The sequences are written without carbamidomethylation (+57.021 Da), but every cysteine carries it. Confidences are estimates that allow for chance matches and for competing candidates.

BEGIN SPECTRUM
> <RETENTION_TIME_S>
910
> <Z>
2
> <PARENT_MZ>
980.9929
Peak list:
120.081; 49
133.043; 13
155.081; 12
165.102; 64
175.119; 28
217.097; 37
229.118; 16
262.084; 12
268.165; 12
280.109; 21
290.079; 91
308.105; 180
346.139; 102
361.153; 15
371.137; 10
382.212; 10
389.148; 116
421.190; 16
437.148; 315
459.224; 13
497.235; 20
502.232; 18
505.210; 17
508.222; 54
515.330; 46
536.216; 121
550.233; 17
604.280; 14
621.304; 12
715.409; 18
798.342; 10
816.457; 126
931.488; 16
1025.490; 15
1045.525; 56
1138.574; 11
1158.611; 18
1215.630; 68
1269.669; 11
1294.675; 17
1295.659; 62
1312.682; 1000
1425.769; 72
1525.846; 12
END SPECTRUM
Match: FCEVIPGLNDTAENLLR [0.99]
Calculated monoisotopic mass: 1959.9724 Da; Precursor error: -0.6 ppm; Bond coverage: 12 of 16; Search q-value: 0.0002
Peak assignments:
175.12	y1
515.33	y4
715.41	y6
816.46	y7
931.49	y8
1045.53	y9
1158.61	y10
1215.63	y11
1312.68	y12
1425.77	y13
308.11	b2
437.15	b3
536.22	b4
1294.68	y12-H2O
1295.66	y12-NH3
280.11	a2
508.22	a4
155.08	internal PG
229.12	internal EV
262.08	internal CE-CO
268.17	internal IPG
290.08	internal CE
371.14	internal CEV-H2O
389.15	internal CEV
497.24	internal PGLND
502.23	internal CEVI
120.08	Imm-F
133.04	Imm-C(cam)

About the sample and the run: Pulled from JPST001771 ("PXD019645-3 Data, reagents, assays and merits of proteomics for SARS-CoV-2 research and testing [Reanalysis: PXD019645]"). Proteolysis: trypsin. Mass spectrometer: Orbitrap Fusion Lumos.